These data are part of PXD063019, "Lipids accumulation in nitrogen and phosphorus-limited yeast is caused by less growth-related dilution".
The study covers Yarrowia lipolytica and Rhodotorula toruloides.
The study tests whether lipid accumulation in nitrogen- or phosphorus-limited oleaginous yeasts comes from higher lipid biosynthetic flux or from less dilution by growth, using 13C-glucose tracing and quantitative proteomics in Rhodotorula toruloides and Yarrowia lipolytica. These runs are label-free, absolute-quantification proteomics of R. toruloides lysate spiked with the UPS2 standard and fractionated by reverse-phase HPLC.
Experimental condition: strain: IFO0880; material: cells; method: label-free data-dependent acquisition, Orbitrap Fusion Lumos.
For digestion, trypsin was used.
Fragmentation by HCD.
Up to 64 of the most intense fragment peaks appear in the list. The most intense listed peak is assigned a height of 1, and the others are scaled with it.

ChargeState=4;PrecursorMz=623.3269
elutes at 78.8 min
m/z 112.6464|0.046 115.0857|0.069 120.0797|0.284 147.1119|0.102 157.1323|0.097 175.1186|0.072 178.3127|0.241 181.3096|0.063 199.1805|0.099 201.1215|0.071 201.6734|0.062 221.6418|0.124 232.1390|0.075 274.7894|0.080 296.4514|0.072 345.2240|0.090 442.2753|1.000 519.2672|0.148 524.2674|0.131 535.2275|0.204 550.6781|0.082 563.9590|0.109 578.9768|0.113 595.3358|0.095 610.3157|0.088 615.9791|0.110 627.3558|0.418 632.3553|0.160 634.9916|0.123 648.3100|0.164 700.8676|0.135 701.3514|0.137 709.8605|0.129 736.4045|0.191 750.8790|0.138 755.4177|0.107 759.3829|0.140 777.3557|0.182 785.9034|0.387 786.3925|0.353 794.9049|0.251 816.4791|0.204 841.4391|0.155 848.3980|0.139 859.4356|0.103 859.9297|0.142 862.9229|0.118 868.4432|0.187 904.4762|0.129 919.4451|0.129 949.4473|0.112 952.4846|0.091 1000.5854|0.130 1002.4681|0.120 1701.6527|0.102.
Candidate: QLEEVVFDHLHAVAFQGQPLGR
Reliability: 0.90
Other possibilities: none
Mods: none | Calculated monoisotopic mass: 2489.2815 Da | Precursor error: -1.2 ppm | Cleavages seen: 9 of 21 | Order not fixed by the main ion series: Q1-A12, G17-Q18
Fragment assignments: y1 at 175.1186 | y2 at 232.1390 | y3 at 345.2240 | y4 at 442.2753 | y4(2+) at 221.6418 | y6 at 627.3558 | y7 at 755.4177 | b12(2+) at 709.8605 | b13(2+) at 759.3829 | b14(2+) at 794.9049 | b15(2+) at 868.4432 | b12-NH3(2+) at 701.3514 | b13-NH3(2+) at 750.8790 | b14-H2O(2+) at 785.9034 | b14-NH3(2+) at 786.3925 | b15-H2O(2+) at 859.4356 | b15-NH3(2+) at 859.9297 | imm(F) at 120.0797